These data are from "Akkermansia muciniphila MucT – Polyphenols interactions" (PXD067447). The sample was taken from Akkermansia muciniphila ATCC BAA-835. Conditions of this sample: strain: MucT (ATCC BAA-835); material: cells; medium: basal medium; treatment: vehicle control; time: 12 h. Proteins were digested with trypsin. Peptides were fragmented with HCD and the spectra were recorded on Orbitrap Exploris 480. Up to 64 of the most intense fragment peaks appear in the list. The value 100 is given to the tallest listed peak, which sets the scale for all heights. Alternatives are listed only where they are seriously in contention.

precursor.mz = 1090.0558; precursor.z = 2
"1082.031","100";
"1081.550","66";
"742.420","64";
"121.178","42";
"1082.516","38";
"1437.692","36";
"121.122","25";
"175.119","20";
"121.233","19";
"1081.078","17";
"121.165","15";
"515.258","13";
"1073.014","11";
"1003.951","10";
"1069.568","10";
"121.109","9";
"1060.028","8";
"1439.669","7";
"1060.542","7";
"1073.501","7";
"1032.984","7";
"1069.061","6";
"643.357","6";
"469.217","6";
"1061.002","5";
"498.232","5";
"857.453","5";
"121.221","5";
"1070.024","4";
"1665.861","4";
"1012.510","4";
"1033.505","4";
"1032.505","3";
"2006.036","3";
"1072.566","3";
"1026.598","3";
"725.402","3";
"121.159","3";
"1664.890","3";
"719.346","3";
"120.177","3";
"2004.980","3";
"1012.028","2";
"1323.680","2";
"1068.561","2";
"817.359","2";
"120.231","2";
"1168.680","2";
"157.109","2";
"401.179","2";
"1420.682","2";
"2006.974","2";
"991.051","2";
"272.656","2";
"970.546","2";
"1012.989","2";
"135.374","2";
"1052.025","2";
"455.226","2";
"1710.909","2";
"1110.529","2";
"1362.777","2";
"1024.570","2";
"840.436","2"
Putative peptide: (-17.03)-QSGGRGQYGHVVIDVKPNER (confident, 99%)
Calculated mass: 2178.0930 Da
Mass error: +1.9 ppm
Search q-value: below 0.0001
Protein match: Elongation factor G (fusA, B2UMU2)
Position in protein: 522-541
Ion assignments: 175.119: y1, 515.258: y4, 643.357: y5, 742.420: y6, 857.453: y7, 970.546: y8, 1168.680: y10, 1710.909: y15, 469.217: b5, 817.359: b8, 1110.529: b11, 1437.692: b14, 719.346: b14^2+, 2004.980: b19, 157.109: y1-H2O, 401.179: y3-NH3, 498.232: y4-NH3, 725.402: y6-NH3, 840.436: y7-NH3, 1420.682: b14-NH3, 1082.516: a11, 1081.550: parent-NH3^2+